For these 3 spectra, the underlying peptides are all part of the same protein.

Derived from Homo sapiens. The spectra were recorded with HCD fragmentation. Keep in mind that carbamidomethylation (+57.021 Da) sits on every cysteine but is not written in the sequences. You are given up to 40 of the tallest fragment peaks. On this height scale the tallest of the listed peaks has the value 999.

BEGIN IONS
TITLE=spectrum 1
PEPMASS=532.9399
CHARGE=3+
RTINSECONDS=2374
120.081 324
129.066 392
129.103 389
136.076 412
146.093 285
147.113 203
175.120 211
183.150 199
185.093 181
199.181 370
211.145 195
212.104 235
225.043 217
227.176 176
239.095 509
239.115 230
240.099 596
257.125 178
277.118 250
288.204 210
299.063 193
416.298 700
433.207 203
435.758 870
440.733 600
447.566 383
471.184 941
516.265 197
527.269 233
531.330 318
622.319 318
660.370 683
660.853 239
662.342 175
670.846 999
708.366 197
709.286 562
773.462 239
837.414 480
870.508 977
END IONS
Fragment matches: 129.103 -> y1-H2O+; 147.113 -> y1+; 183.150 -> int. PL-CO; 185.093 -> int. PS; 211.145 -> int. PL; 239.115 -> b2-H2O+; 240.099 -> b2-NH3+; 257.125 -> b2+; 416.298 -> y3+; 435.758 -> y7++; 447.566 -> y12+++; 471.184 -> int. PSNGD; 527.269 -> p-NH3+++; 531.330 -> y4+; 622.319 -> y11++; 660.370 -> y5+; 670.846 -> y12++; 709.286 -> b7-H2O+; 773.462 -> y6+; 870.508 -> y7+
Potential peptides:
1. QQPSNGDPLEDIRK (99%)

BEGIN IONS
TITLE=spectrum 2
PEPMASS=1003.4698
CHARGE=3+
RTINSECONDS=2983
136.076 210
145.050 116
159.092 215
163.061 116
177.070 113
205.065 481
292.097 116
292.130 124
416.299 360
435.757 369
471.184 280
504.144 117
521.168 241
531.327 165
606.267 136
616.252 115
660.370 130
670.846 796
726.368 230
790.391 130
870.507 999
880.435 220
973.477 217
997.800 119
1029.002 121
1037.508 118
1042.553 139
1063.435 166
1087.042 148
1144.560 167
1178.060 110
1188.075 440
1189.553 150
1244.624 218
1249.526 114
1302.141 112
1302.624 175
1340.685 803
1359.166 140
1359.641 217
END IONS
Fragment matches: 136.076 -> immonium Y; 159.092 -> immonium W; 177.070 -> a2+; 205.065 -> b2+; 292.097 -> b3+; 292.130 -> int. YQ; 416.299 -> y3+; 435.757 -> y7++; 471.184 -> int. PSNGD; 504.144 -> b5-NH3+; 521.168 -> b5+; 531.327 -> y4+; 606.267 -> int. QWYQ; 660.370 -> y5+; 670.846 -> y12++; 726.368 -> y13-NH3++; 790.391 -> y14-NH3++; 870.507 -> y7+; 880.435 -> y15++; 973.477 -> y16++; 1029.002 -> y17-NH3++; 1037.508 -> y17++; 1042.553 -> y9+; 1063.435 -> b10+; 1087.042 -> y18++; 1144.560 -> y19++; 1188.075 -> y20++; 1244.624 -> y21++; 1249.526 -> b11+; 1340.685 -> y12+
Potential peptides:
1. M(ox)GSNDLSDVQWYQQPSNGDPLEDIRK (99%)

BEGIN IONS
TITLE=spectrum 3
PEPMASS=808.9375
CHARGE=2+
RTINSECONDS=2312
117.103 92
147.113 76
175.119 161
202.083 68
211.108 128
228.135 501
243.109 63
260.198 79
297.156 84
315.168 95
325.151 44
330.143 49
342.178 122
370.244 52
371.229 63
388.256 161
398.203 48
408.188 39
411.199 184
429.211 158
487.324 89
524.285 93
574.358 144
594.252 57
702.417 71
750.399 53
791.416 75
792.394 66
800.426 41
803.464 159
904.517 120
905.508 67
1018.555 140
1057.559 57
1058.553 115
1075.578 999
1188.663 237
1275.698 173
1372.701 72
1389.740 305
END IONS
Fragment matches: 147.113 -> y1+; 202.083 -> int. NS; 211.108 -> b2-NH3+; 228.135 -> b2+; 243.109 -> int. QN; 260.198 -> y2+; 297.156 -> int. NSI-H2O; 315.168 -> int. NSI; 325.151 -> b3-NH3+; 330.143 -> int. QNS; 342.178 -> b3+; 370.244 -> y3-H2O+; 371.229 -> y3-NH3+; 388.256 -> y3+; 411.199 -> b4-H2O+; 429.211 -> b4+; 487.324 -> y4+; 524.285 -> b5-H2O+; 574.358 -> y5+; 702.417 -> y6+; 750.399 -> y14-H2O++; 800.426 -> p-NH3++; 803.464 -> y7+; 904.517 -> y8+; 1018.555 -> y9+; 1057.559 -> y10-H2O+; 1058.553 -> y10-NH3+; 1075.578 -> y10+; 1188.663 -> y11+; 1275.698 -> y12+; 1372.701 -> y13-NH3+; 1389.740 -> y13+
Potential peptides:
1. VQNSIGNTTQSVQLK (99%)

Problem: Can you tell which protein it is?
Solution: Interleukin-18 receptor accessory protein (IL18RAP, O95256).

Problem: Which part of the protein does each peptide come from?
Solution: MGSNDLSDVQWYQQPSNGDPLEDIRK (74-99), QQPSNGDPLEDIRK (86-99), VQNSIGNTTQSVQLK (339-353).

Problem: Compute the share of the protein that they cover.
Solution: 7% of the sequence (41 out of 599 residues).